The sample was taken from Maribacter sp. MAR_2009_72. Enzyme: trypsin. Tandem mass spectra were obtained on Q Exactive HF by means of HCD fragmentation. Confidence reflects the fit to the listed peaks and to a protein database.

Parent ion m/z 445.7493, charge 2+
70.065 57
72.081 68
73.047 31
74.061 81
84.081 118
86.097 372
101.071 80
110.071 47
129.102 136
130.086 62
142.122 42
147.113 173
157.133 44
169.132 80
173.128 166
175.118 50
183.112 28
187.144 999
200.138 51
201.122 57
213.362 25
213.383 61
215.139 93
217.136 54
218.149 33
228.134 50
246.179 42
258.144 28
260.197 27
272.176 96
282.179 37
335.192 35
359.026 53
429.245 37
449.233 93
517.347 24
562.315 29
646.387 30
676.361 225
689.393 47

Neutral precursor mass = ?
889.484 Da, calculated as (m/z − 1.00728) × 2.

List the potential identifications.
  TININSTK (prob. 99%)

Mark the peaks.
{"187.144": "a2", "86.097": "immonium L/I", "676.361": "y6", "147.113": "y1", "129.102": "y1-H2O", "84.081": "immonium K-NH3", "449.233": "y4", "215.139": "b2", "74.061": "a1", "130.086": "y1-NH3", "200.138": "int. IN-CO", "228.134": "int. IN", "335.192": "y3", "562.315": "y5"}